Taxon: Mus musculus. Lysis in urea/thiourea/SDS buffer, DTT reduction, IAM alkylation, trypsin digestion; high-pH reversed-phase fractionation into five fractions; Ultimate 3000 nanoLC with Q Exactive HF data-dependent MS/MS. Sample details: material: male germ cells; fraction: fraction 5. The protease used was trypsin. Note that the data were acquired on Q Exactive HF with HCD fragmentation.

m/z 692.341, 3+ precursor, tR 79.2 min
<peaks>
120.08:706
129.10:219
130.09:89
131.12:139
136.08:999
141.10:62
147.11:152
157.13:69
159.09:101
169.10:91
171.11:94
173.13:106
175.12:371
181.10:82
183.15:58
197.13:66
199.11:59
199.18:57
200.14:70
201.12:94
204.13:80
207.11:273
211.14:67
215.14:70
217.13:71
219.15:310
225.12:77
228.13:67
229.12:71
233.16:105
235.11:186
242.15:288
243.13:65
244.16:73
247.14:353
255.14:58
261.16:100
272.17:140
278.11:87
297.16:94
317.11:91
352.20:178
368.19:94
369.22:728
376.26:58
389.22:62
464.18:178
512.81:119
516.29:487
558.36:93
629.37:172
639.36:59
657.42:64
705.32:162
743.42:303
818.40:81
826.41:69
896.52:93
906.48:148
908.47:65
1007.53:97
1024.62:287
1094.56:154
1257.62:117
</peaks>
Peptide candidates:
1. LQFSNDIYSTYNLFPPR	confident, 99%
Mods: none
Calculated monoisotopic mass: 2074.0160 Da
Share of listed intensity explained: 63%
Bonds covered: 13 of 16
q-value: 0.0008
Protein: m7GpppX diphosphatase (Dcps, Q9DAR7)
Protein positions: 105-121
Organism: Mus musculus
Order not fixed by the main ion series: L1-Q2, S4-D6
Annotated peaks: 120.08 [imm F], 136.08 [imm Y], 175.12 [y1], 200.14 [internal NL-CO], 201.12 [internal DI-CO], 207.11 [internal FS-CO], 225.12 [b2-NH3], 228.13 [internal NL], 229.12 [internal DI], 235.11 [internal FS], 242.15 [b2], 255.14 [y2-NH3], 272.17 [y2], 278.11 [internal YN], 317.11 [internal SND], 352.20 [y3-NH3], 369.22 [y3], 389.22 [b3], 464.18 [internal FSND], 516.29 [y4], 629.37 [y5], 705.32 [b6], 743.42 [y6], 818.40 [b7], 906.48 [y7], 1007.53 [y8], 1094.56 [y9], 1257.62 [y10]